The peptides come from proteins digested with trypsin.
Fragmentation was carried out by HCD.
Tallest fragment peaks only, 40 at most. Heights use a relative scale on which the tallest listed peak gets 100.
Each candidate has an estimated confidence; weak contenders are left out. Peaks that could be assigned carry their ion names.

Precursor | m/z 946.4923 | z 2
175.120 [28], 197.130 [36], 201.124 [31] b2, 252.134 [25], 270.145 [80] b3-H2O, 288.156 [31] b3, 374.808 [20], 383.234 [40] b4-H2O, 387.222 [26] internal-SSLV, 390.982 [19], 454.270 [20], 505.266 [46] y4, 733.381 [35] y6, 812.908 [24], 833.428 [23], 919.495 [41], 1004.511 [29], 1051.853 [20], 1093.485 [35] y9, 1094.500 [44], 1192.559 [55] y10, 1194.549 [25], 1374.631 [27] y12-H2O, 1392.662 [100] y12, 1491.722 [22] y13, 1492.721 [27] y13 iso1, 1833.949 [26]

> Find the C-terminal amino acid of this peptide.
K = lysine.

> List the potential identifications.
ISSLVSLVDNMDITQEK
Confidence: 99%

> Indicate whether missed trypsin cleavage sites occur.
No site was missed.